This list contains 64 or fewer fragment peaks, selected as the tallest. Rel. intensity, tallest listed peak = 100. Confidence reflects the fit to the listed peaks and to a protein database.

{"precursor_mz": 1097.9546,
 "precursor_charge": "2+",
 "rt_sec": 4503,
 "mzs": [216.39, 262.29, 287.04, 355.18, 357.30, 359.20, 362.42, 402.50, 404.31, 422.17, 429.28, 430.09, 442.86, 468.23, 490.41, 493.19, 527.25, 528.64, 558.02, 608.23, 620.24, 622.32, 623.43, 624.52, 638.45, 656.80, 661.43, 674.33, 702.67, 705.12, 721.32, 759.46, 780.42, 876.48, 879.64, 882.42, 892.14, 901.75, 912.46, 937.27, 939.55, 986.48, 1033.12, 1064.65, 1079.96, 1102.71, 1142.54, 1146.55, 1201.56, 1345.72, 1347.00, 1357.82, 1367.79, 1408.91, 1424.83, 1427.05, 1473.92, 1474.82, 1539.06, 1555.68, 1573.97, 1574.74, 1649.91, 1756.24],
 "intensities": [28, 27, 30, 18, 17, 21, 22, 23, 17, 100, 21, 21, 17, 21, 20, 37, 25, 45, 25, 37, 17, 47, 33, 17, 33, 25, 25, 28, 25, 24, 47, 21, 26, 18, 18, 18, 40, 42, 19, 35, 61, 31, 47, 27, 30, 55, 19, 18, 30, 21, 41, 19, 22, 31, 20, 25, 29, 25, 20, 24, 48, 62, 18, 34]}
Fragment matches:
y4 527.25
y8 939.55
y9 1102.71
y10 1201.56
y12 1345.72
y14 1573.97
b3 422.17
b4 493.19
b5 622.32
b6 721.32
b8 937.27
y14-H2O 1555.68
b3-H2O 404.31
Possible sequences: {"[Gln->pyro-Glu]-QYM[Oxidation]AEVESGVYPGEEHSFH": "99%"}
Modified residues: cyclisation to pyroglutamate on the N-terminus and oxidation on M3; Chemical formula: C97H131N23O34S; Precursor error: -0.1 ppm; Backbone bonds with an ion: 10 of 18; Measured neutral mass: 2193.895 Da; Residues the ladder does not order: Q1-M3, P12-E15, H16-H19

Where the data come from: Protease for the digest: trypsin. For these spectra the fragmentation method was HCD. MS2 resolution: low (0.5 m/z tolerance).